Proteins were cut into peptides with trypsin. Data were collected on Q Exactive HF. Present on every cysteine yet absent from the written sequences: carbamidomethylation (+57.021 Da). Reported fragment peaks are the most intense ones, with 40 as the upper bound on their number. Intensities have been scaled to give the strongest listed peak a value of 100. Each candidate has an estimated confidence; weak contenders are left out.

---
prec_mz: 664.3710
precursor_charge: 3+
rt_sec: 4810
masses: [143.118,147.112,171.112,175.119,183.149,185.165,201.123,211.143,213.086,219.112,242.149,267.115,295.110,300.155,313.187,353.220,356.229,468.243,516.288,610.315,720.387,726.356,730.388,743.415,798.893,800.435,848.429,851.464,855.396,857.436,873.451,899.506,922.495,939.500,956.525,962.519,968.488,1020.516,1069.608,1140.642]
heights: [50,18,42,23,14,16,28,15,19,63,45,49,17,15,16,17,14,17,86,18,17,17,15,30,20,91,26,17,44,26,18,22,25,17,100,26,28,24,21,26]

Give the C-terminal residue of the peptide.
Arginine (R)

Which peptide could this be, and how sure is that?
GIAAAADPALAIGVGNIGGNIR (firm, 99%)

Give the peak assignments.
y1 175.12, y5 516.29, y7 743.42, y8 800.44, y9 899.51, y10 956.53, y11 1069.61, y12 1140.64, b2 171.11, b3 242.15, b4 313.19, b10 851.46, b11 922.50, y10-NH3 939.50, a2 143.12, internal-DP 213.09, internal-PALA 353.22